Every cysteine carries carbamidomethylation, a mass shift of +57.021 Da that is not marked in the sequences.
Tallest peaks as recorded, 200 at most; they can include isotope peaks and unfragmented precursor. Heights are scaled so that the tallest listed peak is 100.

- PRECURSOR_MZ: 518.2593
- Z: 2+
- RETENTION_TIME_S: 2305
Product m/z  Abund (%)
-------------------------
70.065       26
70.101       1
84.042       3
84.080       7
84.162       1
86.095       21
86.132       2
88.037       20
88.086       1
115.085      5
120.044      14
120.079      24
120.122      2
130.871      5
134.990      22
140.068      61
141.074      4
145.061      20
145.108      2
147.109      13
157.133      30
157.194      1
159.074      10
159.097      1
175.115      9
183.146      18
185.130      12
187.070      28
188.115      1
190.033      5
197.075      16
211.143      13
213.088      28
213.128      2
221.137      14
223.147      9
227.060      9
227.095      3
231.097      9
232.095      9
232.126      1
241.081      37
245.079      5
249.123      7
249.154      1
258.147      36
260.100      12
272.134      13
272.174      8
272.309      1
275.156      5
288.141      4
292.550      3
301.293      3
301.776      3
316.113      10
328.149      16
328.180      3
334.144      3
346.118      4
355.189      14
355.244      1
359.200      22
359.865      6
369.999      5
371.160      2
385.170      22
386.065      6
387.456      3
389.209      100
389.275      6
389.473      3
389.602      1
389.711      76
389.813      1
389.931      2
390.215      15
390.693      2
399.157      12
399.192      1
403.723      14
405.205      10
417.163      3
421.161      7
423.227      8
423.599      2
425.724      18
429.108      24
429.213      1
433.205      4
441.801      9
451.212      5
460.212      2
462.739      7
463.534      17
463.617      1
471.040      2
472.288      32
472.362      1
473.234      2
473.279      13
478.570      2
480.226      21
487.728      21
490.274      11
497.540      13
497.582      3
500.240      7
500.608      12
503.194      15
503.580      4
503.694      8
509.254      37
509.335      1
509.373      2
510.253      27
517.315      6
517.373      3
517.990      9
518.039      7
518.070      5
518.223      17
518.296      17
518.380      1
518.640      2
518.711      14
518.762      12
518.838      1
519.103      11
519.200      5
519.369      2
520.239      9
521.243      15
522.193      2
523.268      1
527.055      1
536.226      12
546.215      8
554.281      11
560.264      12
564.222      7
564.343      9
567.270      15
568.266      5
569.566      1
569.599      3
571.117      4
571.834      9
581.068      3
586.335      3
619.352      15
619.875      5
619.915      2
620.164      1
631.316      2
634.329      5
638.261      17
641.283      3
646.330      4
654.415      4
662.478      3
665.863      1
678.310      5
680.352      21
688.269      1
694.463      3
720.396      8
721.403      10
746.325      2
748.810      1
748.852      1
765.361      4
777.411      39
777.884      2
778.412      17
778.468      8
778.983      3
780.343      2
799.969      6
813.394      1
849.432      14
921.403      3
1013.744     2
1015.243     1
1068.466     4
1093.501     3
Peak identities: immonium P = 70.065, immonium L/I = 86.095, immonium F = 120.079, a2 = 159.074, y1 = 175.115, b2 = 187.070, y2 = 272.174, b3 = 316.113, y3 = 359.200, b4-H2O = 399.157, b4 = 417.163, y4 = 472.288, precursor-H2O 2+ = 509.254, b5-H2O = 546.215, b5 = 564.222, y5 = 619.352, y6 = 720.396, b7-H2O = 746.325, y7 = 849.432
Putative IDs:
  ADETFISPR [99%]
Chemical formula: C45H70N12O16; Calculated mass: 1034.5033 Da; Error: +0.7 ppm; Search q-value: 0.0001; Species: Haloferax mediterranei; Measured neutral mass: 1034.504 Da; Order not fixed by the main ion series: A1-D2

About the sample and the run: The sample under study is from Haloferax mediterranei ATCC 33500. The study characterises the membrane proteome of the haloarchaeon Haloferax mediterranei grown anaerobically with nitrate (denitrifying conditions). Membranes were solubilised with Triton X-100 into micelles, which were enriched for denitrification enzymes by two anion-exchange chromatography steps, and the crude extract and eluates were analysed by LC-MS/MS. Conditions of this sample: strain: R-4 (ATCC 33500); material: membrane fraction (detergent micelles); genotype: wild type; treatment: anaerobic with 50 mM nitrate (denitrifying); time: 6 days anaerobic incubation; medium: 20% salt water with 0.5% yeast extract; extract: Triton X-100 solubilised membrane proteins; method: reversed-phase peptide LC, positive ESI QTOF, Auto MS/MS. The peptides result from digestion with trypsin. Peptide fragmentation: CID.